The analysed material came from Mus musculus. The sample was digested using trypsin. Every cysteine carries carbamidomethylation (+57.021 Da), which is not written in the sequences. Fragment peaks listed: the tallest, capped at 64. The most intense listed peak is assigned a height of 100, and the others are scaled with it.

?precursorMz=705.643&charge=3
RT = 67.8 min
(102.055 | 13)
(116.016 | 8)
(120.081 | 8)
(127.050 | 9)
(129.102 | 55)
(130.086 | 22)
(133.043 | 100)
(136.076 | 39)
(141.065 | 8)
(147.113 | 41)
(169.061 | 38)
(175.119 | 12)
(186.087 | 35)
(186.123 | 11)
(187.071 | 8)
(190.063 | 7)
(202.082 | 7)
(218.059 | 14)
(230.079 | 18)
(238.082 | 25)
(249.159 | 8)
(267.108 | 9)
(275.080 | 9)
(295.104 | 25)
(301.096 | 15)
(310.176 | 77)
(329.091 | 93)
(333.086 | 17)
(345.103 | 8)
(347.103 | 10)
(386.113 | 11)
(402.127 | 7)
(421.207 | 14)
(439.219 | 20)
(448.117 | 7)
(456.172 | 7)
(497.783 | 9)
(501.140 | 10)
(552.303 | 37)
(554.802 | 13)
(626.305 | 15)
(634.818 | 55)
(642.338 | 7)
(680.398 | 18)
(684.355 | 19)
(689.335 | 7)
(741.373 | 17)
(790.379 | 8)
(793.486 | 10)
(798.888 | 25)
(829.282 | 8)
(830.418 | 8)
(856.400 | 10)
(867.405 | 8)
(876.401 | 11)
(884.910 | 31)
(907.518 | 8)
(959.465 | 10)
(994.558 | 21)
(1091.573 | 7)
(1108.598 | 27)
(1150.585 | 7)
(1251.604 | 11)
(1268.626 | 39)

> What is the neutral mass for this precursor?
Mass (neutral) 2113.907 Da, computed as (m/z − 1.00728) × 3.

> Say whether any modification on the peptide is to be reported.
No.

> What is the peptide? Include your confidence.
EGCGDDNVCNSNLKLEYK (high)

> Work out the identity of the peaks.
147.113 (y1); 310.176 (y2); 439.219 (y3); 552.303 (y4); 680.398 (y5); 793.486 (y6); 907.518 (y7); 994.558 (y8); 497.783 (y8^2); 1108.598 (y9); 554.802 (y9^2); 1268.626 (y10); 634.818 (y10^2); 684.355 (y11^2); 741.373 (y12^2); 798.888 (y13^2); 856.400 (y14^2); 884.910 (y15^2); 187.071 (b2); 347.103 (b3); 129.102 (y1-H2O); 130.086 (y1-NH3); 421.207 (y3-H2O); 1091.573 (y9-NH3); 1251.604 (y10-NH3); 626.305 (y10-NH3^2); 790.379 (y13-NH3^2); 876.401 (y15-NH3^2); 169.061 (b2-H2O); 329.091 (b3-H2O); 386.113 (b4-H2O); 501.140 (b5-H2O); 829.282 (b8-H2O); 102.055 (a1); 190.063 (internal GC-CO); 202.082 (internal NS); 218.059 (internal GC); 230.079 (internal DN); 275.080 (internal CN); 333.086 (internal CGD); 345.103 (internal DDN); 402.127 (internal GDDN); 448.117 (internal CGDD); 133.043 (C(cam) immonium); 136.076 (Y immonium)

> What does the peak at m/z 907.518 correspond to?
m/z 907.518 is due to y7, that is, the last 7 residues (NLKLEYK), charge 1+.